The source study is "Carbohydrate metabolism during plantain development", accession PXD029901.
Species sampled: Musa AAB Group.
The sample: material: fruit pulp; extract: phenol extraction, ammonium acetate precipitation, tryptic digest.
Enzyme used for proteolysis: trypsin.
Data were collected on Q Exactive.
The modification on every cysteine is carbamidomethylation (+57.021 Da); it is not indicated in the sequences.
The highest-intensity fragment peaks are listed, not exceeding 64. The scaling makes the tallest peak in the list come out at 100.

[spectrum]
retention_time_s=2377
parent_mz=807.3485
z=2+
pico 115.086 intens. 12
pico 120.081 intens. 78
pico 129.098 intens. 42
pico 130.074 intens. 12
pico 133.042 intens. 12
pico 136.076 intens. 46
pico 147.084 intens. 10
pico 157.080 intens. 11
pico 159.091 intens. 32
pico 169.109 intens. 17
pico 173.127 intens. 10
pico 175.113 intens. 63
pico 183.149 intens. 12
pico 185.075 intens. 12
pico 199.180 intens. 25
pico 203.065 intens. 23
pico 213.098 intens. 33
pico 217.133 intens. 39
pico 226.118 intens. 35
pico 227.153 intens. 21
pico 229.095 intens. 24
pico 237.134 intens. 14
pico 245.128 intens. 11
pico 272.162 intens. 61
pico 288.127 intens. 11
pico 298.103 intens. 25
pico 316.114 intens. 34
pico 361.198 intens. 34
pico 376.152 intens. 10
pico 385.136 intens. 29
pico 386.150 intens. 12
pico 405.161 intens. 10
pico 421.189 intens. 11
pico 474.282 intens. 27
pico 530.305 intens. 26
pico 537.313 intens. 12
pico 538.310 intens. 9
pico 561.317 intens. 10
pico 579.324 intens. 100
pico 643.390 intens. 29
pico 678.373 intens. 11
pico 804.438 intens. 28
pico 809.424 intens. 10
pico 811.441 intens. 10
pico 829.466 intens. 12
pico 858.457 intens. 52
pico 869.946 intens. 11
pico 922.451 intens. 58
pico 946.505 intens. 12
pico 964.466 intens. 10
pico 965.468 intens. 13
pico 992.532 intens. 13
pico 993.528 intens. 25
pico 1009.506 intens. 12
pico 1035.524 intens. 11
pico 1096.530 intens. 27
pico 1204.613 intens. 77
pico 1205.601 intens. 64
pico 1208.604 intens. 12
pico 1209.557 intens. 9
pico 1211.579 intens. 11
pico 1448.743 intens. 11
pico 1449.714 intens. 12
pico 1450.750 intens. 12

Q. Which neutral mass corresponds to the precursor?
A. Computed: 1612.682 Da. Method: (m/z − 1.00728) × 2.

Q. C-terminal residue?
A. It is arginine (R).

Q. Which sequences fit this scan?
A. (+42.01)-ADSSDSSPM(+15.99)GFLWR
How sure: very high, 98%

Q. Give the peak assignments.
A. 120.081 [F immonium], 159.091 [W immonium], 298.103 [b3-H2O], 316.114 [b3], 361.198 [y2], 385.136 [b4-H2O], 474.282 [y3], 678.373 [y5], 858.457 [y7-CH4SO], 922.451 [y7], 1096.530 [y9]

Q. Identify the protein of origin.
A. (wild Malaysian banana) hypothetical protein (GSMUA_309310.1, A0A8D7AT85, Musa acuminata), residues 23 to 36; it is shared, with other genes numbering 2.

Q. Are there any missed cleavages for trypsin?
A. None were missed.